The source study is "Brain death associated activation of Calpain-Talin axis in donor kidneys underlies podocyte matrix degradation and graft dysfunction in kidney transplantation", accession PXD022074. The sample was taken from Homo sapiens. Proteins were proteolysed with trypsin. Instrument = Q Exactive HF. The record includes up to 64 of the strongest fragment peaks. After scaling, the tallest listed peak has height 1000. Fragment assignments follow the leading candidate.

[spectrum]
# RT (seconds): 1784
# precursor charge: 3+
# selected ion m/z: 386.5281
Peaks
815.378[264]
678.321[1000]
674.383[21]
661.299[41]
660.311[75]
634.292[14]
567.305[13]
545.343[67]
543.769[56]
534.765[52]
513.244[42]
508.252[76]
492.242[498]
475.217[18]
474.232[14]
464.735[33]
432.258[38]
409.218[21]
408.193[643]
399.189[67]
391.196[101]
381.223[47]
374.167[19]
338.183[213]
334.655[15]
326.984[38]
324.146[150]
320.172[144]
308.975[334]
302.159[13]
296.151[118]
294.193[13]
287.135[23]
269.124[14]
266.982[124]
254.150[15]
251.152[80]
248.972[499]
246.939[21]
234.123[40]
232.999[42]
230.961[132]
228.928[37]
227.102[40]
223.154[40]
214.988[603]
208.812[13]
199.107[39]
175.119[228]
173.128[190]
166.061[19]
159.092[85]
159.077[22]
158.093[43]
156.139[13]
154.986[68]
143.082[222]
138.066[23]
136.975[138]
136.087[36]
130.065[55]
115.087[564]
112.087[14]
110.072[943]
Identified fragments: 175.119: y1, 391.196: y3, 492.242: y4, 678.321: y5, 815.378: y6, 408.193: y6^2+, 464.735: y7^2+, 508.252: y8^2+, 543.769: y9^2+, 143.082: b2, 158.093: y1-NH3, 287.135: y2-NH3, 374.167: y3-NH3, 474.232: y4-H2O, 475.217: y4-NH3, 660.311: y5-H2O, 661.299: y5-NH3, 399.189: y6-H2O^2+, 534.765: y9-H2O^2+, 115.087: a2, 159.077: int. AS, 223.154: int. LH-CO, 251.152: int. LH, 296.151: int. HW-CO, 320.172: int. SLH-H2O, 324.146: int. HW, 338.183: int. SLH, 409.218: int. ASLH, 110.072: imm H, 112.087: imm R-NH3, 159.092: imm W
Ranking:
1. AASLHWTSER, probability 0.99
Formula: C50H76N16O16; Calculated monoisotopic mass: 1156.5625 Da; Mass error: -0.0 ppm; Matched intensity: 68%; Bonds covered: 8 of 9; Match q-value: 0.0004; Source protein: Succinate dehydrogenase [ubiquinone] cytochrome b small subunit, mitochondrial (SDHD, O14521); Protein positions: 61-70; Organism: Homo sapiens; Neutral mass: 1156.562 Da